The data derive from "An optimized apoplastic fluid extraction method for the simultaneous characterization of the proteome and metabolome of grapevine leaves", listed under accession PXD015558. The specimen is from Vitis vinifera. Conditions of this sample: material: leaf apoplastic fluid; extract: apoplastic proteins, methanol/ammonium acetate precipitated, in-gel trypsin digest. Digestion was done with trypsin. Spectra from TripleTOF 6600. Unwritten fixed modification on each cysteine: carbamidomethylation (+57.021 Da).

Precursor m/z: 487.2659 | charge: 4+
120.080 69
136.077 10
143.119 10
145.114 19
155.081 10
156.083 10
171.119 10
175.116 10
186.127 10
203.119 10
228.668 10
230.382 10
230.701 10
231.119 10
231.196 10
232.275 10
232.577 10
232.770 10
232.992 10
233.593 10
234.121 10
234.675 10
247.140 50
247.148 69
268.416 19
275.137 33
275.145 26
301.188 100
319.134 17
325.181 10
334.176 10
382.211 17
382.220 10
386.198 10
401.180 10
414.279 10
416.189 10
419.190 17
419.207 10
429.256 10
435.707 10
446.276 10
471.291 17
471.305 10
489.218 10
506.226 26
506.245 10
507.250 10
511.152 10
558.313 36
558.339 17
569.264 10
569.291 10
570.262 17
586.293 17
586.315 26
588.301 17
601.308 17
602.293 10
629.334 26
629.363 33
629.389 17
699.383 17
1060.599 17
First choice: [Delta:H(2)C(2)]-TFSGSIPGINFGLASGLPGK (0.40)
Precursor neutral mass: 1945.034 Da
Assignments: 120.080 -> immonium F, 155.081 -> PG internal, 186.127 -> y2-H2O, 247.148 -> a2, 275.137 -> b2, 301.188 -> y3, 334.176 -> a3, 382.211 -> PGIN internal, 401.180 -> b4-H2O, 414.279 -> y4, 419.190 -> b4, 471.291 -> y5, 506.226 -> b5, 558.313 -> y6, 586.293 -> PGINFG internal, 601.308 -> b6-H2O, 629.363 -> y7, 1060.599 -> y11